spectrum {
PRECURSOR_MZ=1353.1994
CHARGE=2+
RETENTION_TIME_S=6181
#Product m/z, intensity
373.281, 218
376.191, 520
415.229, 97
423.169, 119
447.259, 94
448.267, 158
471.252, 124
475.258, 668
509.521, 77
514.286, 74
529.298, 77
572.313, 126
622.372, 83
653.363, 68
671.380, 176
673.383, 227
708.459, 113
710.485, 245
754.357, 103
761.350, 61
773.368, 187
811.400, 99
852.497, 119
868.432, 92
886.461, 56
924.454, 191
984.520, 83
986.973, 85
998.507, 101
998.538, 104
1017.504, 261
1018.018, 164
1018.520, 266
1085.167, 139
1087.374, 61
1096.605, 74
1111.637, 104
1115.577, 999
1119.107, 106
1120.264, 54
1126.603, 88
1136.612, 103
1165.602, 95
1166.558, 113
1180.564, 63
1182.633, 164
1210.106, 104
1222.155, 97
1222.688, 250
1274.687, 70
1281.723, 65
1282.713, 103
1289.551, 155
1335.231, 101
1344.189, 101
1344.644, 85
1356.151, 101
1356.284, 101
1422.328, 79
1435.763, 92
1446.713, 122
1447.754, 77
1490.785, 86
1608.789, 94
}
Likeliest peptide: FDLVPVPTNLYGDFFTGDAYVILK as its M+1 isotope
Assignment confidence: 50%
Other possibilities: FDLVPVPTN(deam)LYGDFFTGDAYVILK, 5%
Either deamidation, or the instrument picked a heavier isotope.
Annotated peaks under the best match: y3 (373.28), b3 (376.19), a4 (447.26), b4 (475.26), b5 (572.31), b6-H2O (653.36), b6 (671.38), y18^2+ (1017.50), b10 (1096.61), y20^2+ (1115.58), y10 (1126.60), p-NH3^2+ (1344.19), y14 (1608.79)

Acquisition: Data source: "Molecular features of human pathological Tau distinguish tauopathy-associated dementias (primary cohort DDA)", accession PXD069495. Species sampled: Homo sapiens. The sample: material: cerebral cortex; clinical group: Alzheimer disease; extract: sarkosyl-insoluble fraction. Digested with trypsin. The measurements were made on timsTOF Pro.